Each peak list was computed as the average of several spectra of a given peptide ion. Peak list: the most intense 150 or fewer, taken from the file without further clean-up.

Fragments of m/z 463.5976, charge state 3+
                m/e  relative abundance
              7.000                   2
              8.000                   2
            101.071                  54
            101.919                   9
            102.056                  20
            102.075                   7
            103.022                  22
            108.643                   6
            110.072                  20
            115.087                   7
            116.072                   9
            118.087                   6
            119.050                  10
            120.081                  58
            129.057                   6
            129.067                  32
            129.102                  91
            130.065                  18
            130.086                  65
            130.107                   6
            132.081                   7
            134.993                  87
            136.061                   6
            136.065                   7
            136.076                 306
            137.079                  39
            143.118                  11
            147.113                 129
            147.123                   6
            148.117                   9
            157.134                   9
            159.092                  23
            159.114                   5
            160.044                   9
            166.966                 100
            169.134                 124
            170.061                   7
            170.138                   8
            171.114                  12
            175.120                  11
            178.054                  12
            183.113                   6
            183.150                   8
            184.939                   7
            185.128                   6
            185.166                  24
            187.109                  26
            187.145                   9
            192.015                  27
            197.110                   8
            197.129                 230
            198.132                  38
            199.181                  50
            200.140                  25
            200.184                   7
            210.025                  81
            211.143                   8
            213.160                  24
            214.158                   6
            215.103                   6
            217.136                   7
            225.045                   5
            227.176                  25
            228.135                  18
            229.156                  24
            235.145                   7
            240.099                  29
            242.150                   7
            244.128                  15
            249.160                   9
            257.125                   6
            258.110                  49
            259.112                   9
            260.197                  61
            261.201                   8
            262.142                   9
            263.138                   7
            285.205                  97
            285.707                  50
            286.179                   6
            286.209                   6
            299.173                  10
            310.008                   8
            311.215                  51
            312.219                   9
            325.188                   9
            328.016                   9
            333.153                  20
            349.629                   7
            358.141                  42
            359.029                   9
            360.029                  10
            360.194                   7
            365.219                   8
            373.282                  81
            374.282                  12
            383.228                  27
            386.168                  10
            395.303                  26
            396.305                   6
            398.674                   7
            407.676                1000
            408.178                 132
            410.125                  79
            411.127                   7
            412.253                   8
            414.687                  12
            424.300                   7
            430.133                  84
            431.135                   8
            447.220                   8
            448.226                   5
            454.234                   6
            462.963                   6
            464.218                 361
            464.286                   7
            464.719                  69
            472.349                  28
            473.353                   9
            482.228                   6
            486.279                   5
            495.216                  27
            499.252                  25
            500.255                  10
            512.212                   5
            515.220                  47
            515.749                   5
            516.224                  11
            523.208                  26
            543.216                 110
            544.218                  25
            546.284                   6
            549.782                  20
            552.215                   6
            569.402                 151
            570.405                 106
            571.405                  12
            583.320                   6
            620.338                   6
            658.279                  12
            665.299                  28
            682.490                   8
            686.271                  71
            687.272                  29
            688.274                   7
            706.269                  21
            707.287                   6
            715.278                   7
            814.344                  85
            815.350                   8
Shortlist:
- GAEQIY(no2)IPVLIK (very high, 99%)
Calculated mass: 1387.7711 Da | Cleavages seen: 10 of 11 | Taxon: Escherichia coli | Residues whose order the peaks leave open: G1-A2
Fragment annotation: [(101.071, "a2"), (102.056, "immonium E"), (102.075, "a2+i"), (129.067, "b2"), (129.102, "y1-H2O"), (130.086, "y1-NH3"), (130.107, "y1-H2O+i"), (136.076, "immonium Y"), (137.079, "immonium Y+i"), (147.113, "y1"), (148.117, "y1+i"), (187.145, "y3²⁺"), (240.099, "b3-H2O"), (258.110, "b3"), (259.112, "b3+i"), (260.197, "y2"), (261.201, "y2+i"), (285.205, "y5²⁺"), (285.707, "y5²⁺+i"), (286.209, "y5²⁺+2i"), (373.282, "y3"), (374.282, "y3+i"), (386.168, "b4"), (472.349, "y4"), (473.353, "y4+i"), (482.228, "b5-NH3"), (499.252, "b5"), (500.255, "b5+i"), (569.402, "y5"), (570.405, "y5+i"), (571.405, "y5+2i"), (682.490, "y6")]

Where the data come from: Sampled organism(s): Escherichia coli. These are HCD spectra.